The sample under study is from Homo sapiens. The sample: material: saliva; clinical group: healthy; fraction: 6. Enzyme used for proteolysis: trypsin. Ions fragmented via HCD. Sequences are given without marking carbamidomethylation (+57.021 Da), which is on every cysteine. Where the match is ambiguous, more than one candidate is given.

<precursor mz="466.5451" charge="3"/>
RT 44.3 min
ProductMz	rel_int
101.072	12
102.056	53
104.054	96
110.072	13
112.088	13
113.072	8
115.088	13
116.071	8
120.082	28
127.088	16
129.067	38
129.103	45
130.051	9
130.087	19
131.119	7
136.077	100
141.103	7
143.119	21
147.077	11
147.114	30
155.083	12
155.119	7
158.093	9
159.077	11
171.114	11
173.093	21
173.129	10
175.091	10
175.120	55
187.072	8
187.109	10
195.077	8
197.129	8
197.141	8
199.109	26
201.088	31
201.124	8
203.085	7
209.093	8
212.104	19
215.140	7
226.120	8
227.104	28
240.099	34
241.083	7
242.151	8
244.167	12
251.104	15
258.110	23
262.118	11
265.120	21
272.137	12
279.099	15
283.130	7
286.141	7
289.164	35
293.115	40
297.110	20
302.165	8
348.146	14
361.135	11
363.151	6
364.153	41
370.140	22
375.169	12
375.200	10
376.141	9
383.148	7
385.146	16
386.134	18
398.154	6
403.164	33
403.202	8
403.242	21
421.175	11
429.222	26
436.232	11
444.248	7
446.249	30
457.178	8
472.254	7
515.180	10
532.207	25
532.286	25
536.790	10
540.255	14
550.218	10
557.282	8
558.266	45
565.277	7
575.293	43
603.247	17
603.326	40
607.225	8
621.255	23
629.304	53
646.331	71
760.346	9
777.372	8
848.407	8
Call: EQYEAMAER[Deamidated]NR (0.99)
Modifications: citrullination on R9
Elemental formula: C56H88N18O22S
Explained intensity: 54%
Cleavages seen: 9 of 10
From protein: Keratin, type I cytoskeletal 13 (KRT13, P13646)
Protein positions: 279-289
Species: Homo sapiens
Measured neutral mass: 1396.613 Da
Annotated peaks: imm. Q = 101.072, a1 = 102.056, imm. M = 104.054, imm. R-NH3 = 112.088, imm. Y = 136.077, y1-NH3 = 158.093, internal-EA-CO = 173.093, internal-AM-CO = 175.091, y1 = 175.120, internal-EA = 201.088, internal-AM = 203.085, b2-H2O = 240.099, b2-NH3 = 241.083, b2 = 258.110, internal-YE-CO = 265.120, y2-NH3 = 272.137, y2 = 289.164, internal-YE = 293.115, internal-YEA = 364.153, b3-H2O = 403.164, b3 = 421.175, y3-NH3 = 429.222, y3 = 446.249, b4-H2O = 532.207, b4 = 550.218, y4-H2O = 557.282, y4-NH3 = 558.266, y4 = 575.293, b5-H2O = 603.247, b5 = 621.255, y5-NH3 = 629.304, y5 = 646.331, y6-NH3 = 760.346, y6 = 777.372, y7 = 848.407